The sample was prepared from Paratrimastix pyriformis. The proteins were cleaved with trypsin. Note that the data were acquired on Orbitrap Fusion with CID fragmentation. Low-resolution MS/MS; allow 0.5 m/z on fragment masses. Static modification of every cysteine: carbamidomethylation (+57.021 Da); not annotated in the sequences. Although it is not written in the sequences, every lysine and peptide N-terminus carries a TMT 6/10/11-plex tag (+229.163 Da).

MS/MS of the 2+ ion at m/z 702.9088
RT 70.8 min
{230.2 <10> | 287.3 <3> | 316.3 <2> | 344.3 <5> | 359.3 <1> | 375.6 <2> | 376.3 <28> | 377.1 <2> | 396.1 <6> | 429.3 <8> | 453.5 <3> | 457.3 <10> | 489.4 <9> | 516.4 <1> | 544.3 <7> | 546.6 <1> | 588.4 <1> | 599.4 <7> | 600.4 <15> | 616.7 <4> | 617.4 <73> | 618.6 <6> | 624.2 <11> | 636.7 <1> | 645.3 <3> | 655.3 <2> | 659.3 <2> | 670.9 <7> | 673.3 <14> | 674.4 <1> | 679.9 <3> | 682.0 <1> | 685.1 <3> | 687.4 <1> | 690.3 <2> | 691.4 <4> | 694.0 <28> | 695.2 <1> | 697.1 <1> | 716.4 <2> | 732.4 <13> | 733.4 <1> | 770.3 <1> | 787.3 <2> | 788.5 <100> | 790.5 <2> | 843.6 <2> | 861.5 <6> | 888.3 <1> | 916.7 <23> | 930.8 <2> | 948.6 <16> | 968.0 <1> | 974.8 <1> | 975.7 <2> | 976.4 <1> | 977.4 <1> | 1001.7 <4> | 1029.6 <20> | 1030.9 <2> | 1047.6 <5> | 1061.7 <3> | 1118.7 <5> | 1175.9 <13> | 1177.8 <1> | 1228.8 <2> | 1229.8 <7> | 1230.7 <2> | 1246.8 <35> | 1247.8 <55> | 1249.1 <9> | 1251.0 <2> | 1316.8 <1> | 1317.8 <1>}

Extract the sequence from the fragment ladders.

The uncharged mass of the precursor at m/z 702.9088 (2+) is 1403.803 Da.

The y ions, taken from the C-terminus, build up from water plus a proton (19.018):
y1 376.3: +357.3 = K(+229.16)
y2 489.4: +113.1 = L/I
y3 617.4: +128.0 = Q
y4 732.4: +115.0 = D
y5 861.5: +129.1 = E
y6 948.6: +87.1 = S
y7 1061.7: +113.1 = L/I
y8 1118.7: +57.0 = G
Between the last y ion and the whole peptide (MH+): 286.1 = G with the terminal +229.16

Start at 1.007 (a proton) and follow the b series from the N-terminus:
b1 287.3: +286.3 = G with the terminal +229.16
b2 344.3: +57.0 = G
b3 457.3: +113.0 = L/I
b4 544.3: +87.0 = S
b5 673.3: +129.0 = E
b6 788.5: +115.2 = D
b7 916.7: +128.2 = Q
b8 1029.6: +112.9 = L/I
From the end of the b ladder to the whole peptide (MH+, less water): 357.2 = K(+229.16)

The spectrum matches GGLSEDQIK, whose calculated mass is 1403.803 Da. The steps do not tell L from I, so the letters chosen there are not shown by the ladders.

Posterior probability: 99%
Annotated peaks: 788.5: b6, 617.4: y3, 376.3: y1, 694.0: p-H2O++, 916.7: b7, 1029.6: b8, 948.6: y6, 600.4: y3-NH3, 673.3: b5, 732.4: y4, 457.3: b3, 489.4: y2, 429.3: a3, 599.4: y3-H2O, 544.3: b4, 861.5: y5, 618.6: y3 13C, 344.3: b2, 1118.7: y8, 1001.7: a8, 645.3: a5, 1061.7: y7, 287.3: b1, 377.1: y1 13C, 733.4: y4 13C, 674.4: b5 13C